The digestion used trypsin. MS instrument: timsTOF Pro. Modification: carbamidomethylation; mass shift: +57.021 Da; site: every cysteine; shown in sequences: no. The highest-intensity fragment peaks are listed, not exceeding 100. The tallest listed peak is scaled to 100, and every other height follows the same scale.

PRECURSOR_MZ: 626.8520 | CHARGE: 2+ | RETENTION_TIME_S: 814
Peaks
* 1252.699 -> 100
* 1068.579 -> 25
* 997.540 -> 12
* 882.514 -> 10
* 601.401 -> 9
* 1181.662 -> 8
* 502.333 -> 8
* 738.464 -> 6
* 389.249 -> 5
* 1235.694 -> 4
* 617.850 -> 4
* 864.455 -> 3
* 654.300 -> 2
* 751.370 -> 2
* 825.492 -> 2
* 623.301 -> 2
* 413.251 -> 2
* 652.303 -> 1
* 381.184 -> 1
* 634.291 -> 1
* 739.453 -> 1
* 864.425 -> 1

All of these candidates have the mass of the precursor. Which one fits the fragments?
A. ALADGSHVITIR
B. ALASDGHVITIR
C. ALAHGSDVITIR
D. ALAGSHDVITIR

It is A, ALADGSHVITIR.

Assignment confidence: 99%
Annotated peaks:
381.184,internal GSHV
389.249,y3
413.251,y7(2+)
502.333,y4
601.401,y5
617.850,parent-18(2+)
634.291,b7-18
652.303,b7
738.464,y6
751.370,b8
825.492,y7
864.455,b9
882.514,y8
997.540,y9
1068.579,y10
1181.662,y11
1252.699,parent